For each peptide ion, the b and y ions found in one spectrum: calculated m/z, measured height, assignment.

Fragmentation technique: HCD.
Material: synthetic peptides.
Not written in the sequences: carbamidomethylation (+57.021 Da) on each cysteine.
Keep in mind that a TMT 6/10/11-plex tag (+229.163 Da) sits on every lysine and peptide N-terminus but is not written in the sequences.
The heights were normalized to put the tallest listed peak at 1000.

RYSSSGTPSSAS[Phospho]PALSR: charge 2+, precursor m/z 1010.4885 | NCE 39
175.119;370 = y1+ / 262.151;210 = y2+ / 375.235;100 = y3+ / 386.271;200 = b1+ / 543.325;1000 = y5+
576.796;30 = b9++ / 620.312;70 = b10++ / 810.431;40 = b5+ / 867.452;40 = b6+ / 968.500;100 = b7+
1239.617;40 = b10+

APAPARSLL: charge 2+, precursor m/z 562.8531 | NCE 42
132.102;120 = y1+ / 245.186;80 = y2+ / 301.207;850 = b1+ / 328.708;30 = y6++ / 397.248;290 = b6++
398.260;80 = b2+ / 440.764;100 = b7++ / 469.297;870 = b3+ / 488.319;40 = y4+ / 497.306;50 = b8++
637.387;180 = b5+ / 656.409;230 = y6+ / 727.446;90 = y7+ / 824.499;1000 = y8+